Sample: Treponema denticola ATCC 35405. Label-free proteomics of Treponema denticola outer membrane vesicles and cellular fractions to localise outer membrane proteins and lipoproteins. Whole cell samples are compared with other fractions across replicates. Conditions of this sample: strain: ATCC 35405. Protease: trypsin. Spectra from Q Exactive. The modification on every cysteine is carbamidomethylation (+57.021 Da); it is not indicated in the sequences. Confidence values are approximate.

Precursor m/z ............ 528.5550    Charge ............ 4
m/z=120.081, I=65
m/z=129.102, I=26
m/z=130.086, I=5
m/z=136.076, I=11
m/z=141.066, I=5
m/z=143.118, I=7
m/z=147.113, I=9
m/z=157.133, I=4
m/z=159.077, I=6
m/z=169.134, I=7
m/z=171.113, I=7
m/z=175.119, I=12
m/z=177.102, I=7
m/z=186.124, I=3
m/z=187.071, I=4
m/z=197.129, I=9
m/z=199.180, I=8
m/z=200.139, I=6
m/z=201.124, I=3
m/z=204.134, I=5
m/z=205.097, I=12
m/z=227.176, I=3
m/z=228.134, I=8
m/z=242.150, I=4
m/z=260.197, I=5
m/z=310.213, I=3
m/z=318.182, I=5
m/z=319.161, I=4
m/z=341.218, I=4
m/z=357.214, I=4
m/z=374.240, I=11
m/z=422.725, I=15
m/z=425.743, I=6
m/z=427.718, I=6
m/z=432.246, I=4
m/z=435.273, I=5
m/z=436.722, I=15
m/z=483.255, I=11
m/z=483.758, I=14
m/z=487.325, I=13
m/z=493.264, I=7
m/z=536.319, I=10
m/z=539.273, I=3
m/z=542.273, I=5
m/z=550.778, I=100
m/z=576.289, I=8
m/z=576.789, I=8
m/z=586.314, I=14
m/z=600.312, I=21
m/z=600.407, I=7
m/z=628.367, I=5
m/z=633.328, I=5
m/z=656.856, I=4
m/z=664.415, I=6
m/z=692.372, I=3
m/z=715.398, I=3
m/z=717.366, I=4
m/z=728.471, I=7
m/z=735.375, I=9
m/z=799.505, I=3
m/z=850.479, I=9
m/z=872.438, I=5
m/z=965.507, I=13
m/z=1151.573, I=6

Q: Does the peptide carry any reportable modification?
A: No.

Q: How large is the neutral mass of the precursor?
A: That works out to 2110.191 Da: (m/z − 1.00728) × 4.

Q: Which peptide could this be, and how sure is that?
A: RVYTQSHLDVIAGALINIK (99%)

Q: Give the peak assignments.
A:
mz,ion
147.113,y(1)
260.197,y(2)
374.240,y(3)
487.325,y(4)
600.407,y(5)
728.471,y(7)
799.505,y(8)
735.375,b(6)
872.438,b(7)
436.722,b(7)^2+
493.264,b(8)^2+
550.778,b(9)^2+
600.312,b(10)^2+
656.856,b(11)^2+
692.372,b(12)^2+
129.102,y(1)-H2O
130.086,y(1)-NH3
357.214,y(3)-NH3
120.081,b(2)-NH3^2+
717.366,b(6)-H2O
427.718,b(7)-H2O^2+
199.180,internal LI-CO
200.139,internal IN-CO
227.176,internal LI
228.134,internal IN
242.150,internal IAG
341.218,internal LIN
136.076,imm. Y

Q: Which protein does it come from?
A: Tryptophanase (tnaA, Q73R41), residues 412 to 430.

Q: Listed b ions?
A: b6, b7, b8, b9, b10, b11 and b12.